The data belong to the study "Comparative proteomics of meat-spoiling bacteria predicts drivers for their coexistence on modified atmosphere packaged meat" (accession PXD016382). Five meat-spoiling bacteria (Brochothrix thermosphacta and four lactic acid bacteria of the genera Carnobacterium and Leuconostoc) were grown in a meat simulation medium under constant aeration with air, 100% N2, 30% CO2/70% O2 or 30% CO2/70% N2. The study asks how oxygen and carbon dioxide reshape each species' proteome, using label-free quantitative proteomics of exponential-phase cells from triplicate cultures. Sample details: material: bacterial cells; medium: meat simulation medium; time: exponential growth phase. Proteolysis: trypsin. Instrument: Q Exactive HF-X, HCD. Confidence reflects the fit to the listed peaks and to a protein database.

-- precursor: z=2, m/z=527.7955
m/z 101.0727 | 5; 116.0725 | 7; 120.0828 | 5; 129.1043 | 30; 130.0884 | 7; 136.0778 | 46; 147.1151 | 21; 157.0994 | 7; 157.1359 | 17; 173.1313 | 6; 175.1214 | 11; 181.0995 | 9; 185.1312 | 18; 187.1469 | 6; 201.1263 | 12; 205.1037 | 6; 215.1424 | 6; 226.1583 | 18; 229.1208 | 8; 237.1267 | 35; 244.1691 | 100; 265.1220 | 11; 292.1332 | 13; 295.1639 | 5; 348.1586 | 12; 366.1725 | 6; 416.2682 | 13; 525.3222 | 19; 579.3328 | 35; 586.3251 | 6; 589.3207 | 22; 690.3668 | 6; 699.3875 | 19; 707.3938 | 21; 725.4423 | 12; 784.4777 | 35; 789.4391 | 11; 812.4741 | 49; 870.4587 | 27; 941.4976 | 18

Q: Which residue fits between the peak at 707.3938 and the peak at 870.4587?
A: The gap amounts to 163.0649; the matching residue is tyrosine (Y) at residue mass 163.0633.

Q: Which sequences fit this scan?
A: IAYQYAVAR 99%

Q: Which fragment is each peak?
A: 101.0727: Imm-Q, 136.0778: Imm-Y, 157.1359: a2, 175.1214: y1, 185.1312: b2, 416.2682: y4, 579.3328: y5, 690.3668: y6-NH3, 707.3938: y6, 870.4587: y7, 941.4976: y8

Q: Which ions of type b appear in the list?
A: b2.

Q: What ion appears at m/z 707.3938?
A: m/z 707.3938 is due to y6, that is, the last 6 residues (QYAVAR), charge 1+.